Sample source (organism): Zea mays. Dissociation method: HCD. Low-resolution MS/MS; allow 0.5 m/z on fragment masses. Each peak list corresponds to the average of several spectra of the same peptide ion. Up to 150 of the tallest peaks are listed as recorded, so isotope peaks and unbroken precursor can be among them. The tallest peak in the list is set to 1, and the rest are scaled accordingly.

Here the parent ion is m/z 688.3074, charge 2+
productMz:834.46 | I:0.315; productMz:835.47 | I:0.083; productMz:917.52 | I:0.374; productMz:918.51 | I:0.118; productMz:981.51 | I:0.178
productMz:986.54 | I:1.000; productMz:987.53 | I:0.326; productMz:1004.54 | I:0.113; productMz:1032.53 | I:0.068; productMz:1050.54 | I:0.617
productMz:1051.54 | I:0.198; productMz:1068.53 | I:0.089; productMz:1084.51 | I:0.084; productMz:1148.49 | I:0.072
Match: VKS(ph)M(ox)AQYPEAR
Match probability: 0.90
PTMs: phosphorylation on S3 and oxidation on M4
Molecular formula: C55H91N16O21PS
Theoretical neutral mass: 1374.6003 Da
Residues whose order the peaks leave open: V1-K2, A5-R11
Ion assignments:
834.46 y7
981.51 y8
1148.49 y9
1050.54 y9-H3PO4
1032.53 b9-H3PO4
835.47 y7 M+1
1051.54 y9-H3PO4 M+1